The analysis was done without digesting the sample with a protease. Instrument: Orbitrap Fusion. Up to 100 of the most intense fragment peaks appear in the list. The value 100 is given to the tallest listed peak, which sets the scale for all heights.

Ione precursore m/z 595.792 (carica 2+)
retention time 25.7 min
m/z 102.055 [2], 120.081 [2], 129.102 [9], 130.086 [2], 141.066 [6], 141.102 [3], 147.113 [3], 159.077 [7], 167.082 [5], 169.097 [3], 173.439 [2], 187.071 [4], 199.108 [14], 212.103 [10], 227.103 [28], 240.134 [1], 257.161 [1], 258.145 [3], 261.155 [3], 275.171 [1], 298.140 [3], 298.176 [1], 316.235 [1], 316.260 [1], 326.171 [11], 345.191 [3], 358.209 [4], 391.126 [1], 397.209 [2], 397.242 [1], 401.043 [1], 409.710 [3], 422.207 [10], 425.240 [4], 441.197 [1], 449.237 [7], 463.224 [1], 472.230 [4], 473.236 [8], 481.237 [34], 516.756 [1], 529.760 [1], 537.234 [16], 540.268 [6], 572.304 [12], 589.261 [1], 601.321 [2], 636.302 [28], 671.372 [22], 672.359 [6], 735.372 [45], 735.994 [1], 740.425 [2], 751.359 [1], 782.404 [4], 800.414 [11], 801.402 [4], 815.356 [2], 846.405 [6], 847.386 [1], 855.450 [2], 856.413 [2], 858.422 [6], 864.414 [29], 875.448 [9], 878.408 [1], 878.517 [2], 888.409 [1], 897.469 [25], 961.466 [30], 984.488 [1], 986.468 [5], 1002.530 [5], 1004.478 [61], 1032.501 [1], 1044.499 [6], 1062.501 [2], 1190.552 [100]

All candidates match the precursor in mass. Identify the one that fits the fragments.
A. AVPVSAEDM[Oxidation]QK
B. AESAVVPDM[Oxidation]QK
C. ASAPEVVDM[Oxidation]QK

C, that is, ASAPEVVDM[Oxidation]QK.

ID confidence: secure, 99%
Assignments: y1 (147.113) | y2 (275.171) | y3 (422.207) | y4 (537.234) | y5 (636.302) | y6 (735.372) | y7 (864.414) | y8 (961.466) | y8++ (481.237) | y9 (1032.501) | y9++ (516.756) | b2 (159.077) | y1-H2O (129.102) | y1-NH3 (130.086) | y2-H2O (257.161) | y2-NH3 (258.145) | y3-CH4SO (358.209) | y4-CH4SO (473.236) | y5-CH4SO (572.304) | y6-CH4SO (671.372) | y7-CH4SO (800.414) | y7-H2O (846.405) | y7-NH3 (847.386) | y8-CH4SO (897.469) | y8-CH4SO++ (449.237) | y8-H2O++ (472.230) | b2-H2O (141.066) | b3-H2O (212.103) | b8-H2O (751.359) | internal APE (298.140) | internal PEV (326.171) | internal DM[Oxidation]Q (391.126) | internal APEV (397.209) | internal PEVV (425.240) | internal PEVVD (540.268) | immonium E (102.055)